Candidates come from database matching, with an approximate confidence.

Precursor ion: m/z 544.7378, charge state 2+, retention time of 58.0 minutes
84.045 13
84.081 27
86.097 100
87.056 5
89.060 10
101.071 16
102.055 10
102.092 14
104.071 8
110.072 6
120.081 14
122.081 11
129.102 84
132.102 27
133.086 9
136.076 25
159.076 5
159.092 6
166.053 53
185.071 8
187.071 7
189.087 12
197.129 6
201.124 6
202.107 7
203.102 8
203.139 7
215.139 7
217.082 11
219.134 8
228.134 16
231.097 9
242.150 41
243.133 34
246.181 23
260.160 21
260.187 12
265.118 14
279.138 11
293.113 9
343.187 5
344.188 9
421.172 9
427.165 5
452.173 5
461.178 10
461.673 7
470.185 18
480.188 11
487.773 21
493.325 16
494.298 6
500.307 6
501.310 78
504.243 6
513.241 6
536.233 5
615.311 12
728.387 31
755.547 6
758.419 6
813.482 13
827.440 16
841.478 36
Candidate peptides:
- YEQFQNIM[+15.9949] [good, 90%]
Chemical formula: C48H69N11O16S; Calculated monoisotopic mass: 1087.4644 Da; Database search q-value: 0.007; Measured neutral mass: 1087.461 Da; Order taken from the database: Y1-E2, F4-N6
What each peak is:
86.097	imm. L/I
166.053	y(1)
136.076	imm. Y
101.071	imm. Q
120.081	imm. F
265.118	a(2)
84.045	imm. E-H2O
279.138	y(2)
102.055	imm. E
421.172	b(3)
293.113	b(2)
215.139	y(2)-CH4SO
87.056	imm. N
536.233	prec-NH3++

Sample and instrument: organism=Homo sapiens. Conditions of this sample: strain: HMy2.C1R transfected with HLA-B*40:02; material: B lymphoblastoid cells; extract: HLA class I-bound peptides (W6/32 immunoaffinity, acid elution). No enzymatic digestion preceded the measurement of these peptides. Instrument: Q Exactive (fragmentation by HCD).